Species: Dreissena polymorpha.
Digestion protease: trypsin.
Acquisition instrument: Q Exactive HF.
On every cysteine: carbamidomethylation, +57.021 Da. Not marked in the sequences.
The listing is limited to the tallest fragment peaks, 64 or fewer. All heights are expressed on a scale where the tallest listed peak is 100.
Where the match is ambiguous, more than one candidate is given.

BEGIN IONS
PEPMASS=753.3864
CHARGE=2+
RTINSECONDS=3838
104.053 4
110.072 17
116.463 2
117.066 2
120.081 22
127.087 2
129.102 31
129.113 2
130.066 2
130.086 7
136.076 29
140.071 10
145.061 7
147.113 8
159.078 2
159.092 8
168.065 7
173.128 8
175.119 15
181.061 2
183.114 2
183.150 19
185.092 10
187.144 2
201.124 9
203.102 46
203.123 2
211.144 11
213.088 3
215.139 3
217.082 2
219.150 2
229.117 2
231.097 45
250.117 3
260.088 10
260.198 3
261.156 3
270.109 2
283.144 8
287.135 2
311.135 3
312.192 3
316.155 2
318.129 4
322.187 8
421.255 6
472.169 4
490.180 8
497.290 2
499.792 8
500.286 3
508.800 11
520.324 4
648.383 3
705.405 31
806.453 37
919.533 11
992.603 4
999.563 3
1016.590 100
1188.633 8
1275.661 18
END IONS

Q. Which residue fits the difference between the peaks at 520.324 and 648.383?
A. A gap of 128.059 fits glutamine (Q), residue mass 128.059.

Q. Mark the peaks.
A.
175.12 y1
322.19 y2
421.26 y3
520.32 y4
648.38 y5
705.41 y6
806.45 y7
919.53 y8
1016.59 y9
508.80 y9++
1188.63 y11
1275.66 y12
231.10 b2
318.13 b3
490.18 b5
999.56 y9-NH3
499.79 y9-H2O++
500.29 y9-NH3++
213.09 b2-H2O
472.17 b5-H2O
203.10 a2
117.07 internal SG-CO
145.06 internal SG
159.08 internal TG
183.15 internal PL-CO
187.14 internal LT-CO
211.14 internal PL
215.14 internal LT
217.08 internal ES
260.09 internal SGD
270.11 internal GDP
287.14 internal TGQ
312.19 internal PLT
120.08 imm F
129.11 imm R

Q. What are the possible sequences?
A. TESGDPLTGQVVFR
Probability: 99%